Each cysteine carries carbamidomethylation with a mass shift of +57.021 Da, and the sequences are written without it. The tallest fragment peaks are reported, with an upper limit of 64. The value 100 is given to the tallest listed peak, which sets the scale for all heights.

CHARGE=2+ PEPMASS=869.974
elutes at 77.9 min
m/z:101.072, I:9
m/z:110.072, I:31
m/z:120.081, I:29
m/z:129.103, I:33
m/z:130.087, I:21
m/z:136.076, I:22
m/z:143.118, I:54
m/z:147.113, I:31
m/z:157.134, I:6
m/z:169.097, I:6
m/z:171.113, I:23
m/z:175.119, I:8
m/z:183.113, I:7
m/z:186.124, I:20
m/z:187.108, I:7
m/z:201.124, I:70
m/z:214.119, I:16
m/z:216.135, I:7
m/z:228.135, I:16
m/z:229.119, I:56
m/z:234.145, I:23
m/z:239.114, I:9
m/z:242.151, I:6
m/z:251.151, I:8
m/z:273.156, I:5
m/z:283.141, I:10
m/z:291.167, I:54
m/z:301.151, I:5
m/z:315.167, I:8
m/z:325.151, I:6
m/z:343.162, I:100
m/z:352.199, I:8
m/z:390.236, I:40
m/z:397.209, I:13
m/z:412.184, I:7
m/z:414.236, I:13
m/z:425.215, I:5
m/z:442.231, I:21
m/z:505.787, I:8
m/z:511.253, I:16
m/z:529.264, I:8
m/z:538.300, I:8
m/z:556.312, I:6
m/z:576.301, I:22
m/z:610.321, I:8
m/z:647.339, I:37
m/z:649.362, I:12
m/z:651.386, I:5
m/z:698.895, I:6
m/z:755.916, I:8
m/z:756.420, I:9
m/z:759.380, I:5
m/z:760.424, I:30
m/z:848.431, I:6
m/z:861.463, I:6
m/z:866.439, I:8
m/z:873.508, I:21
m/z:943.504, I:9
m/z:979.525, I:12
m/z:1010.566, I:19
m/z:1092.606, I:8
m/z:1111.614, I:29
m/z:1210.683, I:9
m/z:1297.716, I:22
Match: DLNVSVTHLIAGEVGSK - 0.99
Share of listed intensity explained: 83% | From protein: DNA topoisomerase 2-binding protein 1 (TOPBP1, Q92547) | Location: 138-154 | Species: Homo sapiens | Precursor neutral mass: 1737.933 Da | Order not fixed by the main ion series: D1-L2, G12-E13
Annotated peaks: H immonium 110.072, y1-H2O 129.103, y1-NH3 130.087, y1 147.113, int(VS-H2O) 169.097, int(NV-CO) 186.124, int(VS) 187.108, a2 201.124, int(NV) 214.119, y2-H2O 216.135, int(LN) 228.135, b2 229.119, y2 234.145, int(TH) 239.114, int(IAG) 242.151, int(HL) 251.151, y3-H2O 273.156, int(NVS-H2O) 283.141, y3 291.167, int(NVS) 301.151, a3 315.167, b3-H2O 325.151, b3 343.162, int(THL) 352.199, y4 390.236, a4 414.236, b8-NH3++ 425.215, b4 442.231, y10++ 505.787, b5-H2O 511.253, b5 529.264, b10-NH3++ 538.300, y11++ 556.312, y6 576.301, b6-H2O 610.321, y7 647.339, y13++ 649.362, y14++ 698.895, y15++ 755.916, y15++ isotope 756.420, y8 760.424, b8-H2O 848.431, p-NH3++ 861.463, b8 866.439, y9 873.508, b9 979.525, y10 1010.566, b10 1092.606, y11 1111.614, y12 1210.683, y13 1297.716

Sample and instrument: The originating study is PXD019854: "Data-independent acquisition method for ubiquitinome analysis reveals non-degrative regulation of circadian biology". Species sampled: Homo sapiens. Sample details: strain: U2OS; material: cells; treatment: MG132 (proteasome inhibitor); dose: 10 µM; time: 4 h; medium: DMEM with 10% fetal bovine serum; extract: diGly (K-ε-GG) antibody enrichment; fraction: pool P1. Digestion of the proteins employed trypsin. Which instrument and fragmentation? Q Exactive and HCD.